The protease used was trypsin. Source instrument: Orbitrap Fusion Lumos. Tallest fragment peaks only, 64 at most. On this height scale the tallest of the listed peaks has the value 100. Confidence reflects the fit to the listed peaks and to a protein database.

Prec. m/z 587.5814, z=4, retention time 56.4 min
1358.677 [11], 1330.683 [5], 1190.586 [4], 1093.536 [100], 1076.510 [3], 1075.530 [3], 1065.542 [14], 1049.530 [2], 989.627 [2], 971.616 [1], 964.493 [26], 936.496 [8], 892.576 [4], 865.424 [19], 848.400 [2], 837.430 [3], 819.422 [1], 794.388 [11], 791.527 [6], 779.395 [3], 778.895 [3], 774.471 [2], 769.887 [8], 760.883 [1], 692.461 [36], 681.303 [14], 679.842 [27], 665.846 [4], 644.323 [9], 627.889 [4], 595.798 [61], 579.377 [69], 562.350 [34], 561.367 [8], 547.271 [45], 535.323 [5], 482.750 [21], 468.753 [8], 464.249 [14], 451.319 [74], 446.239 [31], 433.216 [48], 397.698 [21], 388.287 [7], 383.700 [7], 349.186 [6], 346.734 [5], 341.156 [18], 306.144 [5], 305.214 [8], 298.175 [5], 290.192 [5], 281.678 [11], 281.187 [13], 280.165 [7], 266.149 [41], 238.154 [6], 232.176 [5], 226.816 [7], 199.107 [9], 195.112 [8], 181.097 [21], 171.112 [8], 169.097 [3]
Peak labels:
mz,ion
451.319,y(1) +K(tmtpro)
579.377,y(2) +Q
290.192,y(2)^2+
692.461,y(3) +L
346.734,y(3)^2+
791.527,y(4) +V
892.576,y(5) +T
989.627,y(6) +P
627.889,y(9)^2+ +PPA
681.303,b(6)
341.156,b(6)^2+
794.388,b(7) +L
397.698,b(7)^2+
865.424,b(8) +A
433.216,b(8)^2+
964.493,b(9) +V
482.750,b(9)^2+
1093.536,b(10) +E
547.271,b(10)^2+
1190.586,b(11) +P
595.798,b(11)^2+
644.323,b(12)^2+ +P
1358.677,b(13) +A
679.842,b(13)^2+
778.895,b(15)^2+ +PT
561.367,y(2)-H2O
562.350,y(2)-NH3
281.678,y(2)-NH3^2+
971.616,y(6)-H2O
848.400,b(8)-NH3
1075.530,b(10)-H2O
1076.510,b(10)-NH3
769.887,b(15)-H2O^2+
819.422,b(16)-H2O^2+
837.430,a(8)
936.496,a(9)
1065.542,a(10)
1330.683,a(13)
169.097,int(PA)
171.112,int(AV)
181.097,int(PT-H2O)
195.112,int(PP)
199.107,int(PT)
266.149,int(PPA)
280.165,int(PTV-H2O)
298.175,int(PTV)
464.249,int(PPAPT)
305.214,intact tag
779.395,b(15)^2+ 13C
Match: TGNRHDLAVEPPAPTVLQK(tmtpro) (confident, 99%)
Modifications: a TMTpro tag on K19
Formula: C97[13C]7H172N28[15N]2O31
Monoisotopic mass: 2346.2980 Da
Precursor mass error: -0.7 ppm
Bonds covered: 13 of 18
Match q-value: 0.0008
Precursor neutral mass: 2346.296 Da